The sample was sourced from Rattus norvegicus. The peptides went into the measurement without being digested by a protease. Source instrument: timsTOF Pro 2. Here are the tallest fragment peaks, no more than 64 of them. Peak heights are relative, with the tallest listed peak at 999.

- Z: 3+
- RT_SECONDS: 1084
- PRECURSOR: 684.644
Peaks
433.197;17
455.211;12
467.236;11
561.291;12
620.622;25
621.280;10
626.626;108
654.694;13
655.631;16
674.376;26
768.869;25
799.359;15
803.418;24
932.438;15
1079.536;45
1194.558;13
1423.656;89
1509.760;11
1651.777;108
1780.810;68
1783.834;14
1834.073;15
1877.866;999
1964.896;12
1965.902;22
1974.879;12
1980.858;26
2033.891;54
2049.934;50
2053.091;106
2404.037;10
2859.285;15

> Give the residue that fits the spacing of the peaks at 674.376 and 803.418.
With a residue mass of 129.043, glutamate (E) matches the gap of 129.042.

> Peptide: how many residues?
17 residues long.

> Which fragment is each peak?
- y3 +REE, 433.197
- y4 +K, 561.291
- y5 +L, 674.376
- y6 +E, 803.418
- y7 +E, 932.438
- y8 +F, 1079.536
- y9 +D, 1194.558
- y11 +TQ, 1423.656
- y12²⁺ +L, 768.869
- y13 +D, 1651.777
- y14 +E, 1780.810
- y15 +P, 1877.866
- y15³⁺, 626.626
- y16 +S, 1964.896
- y16³⁺, 655.631
- internal PEDL, 455.211
- y16+i, 1965.902

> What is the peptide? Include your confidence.
SSPEDLTQDFEELKREE
Confidence in the match: high, 99%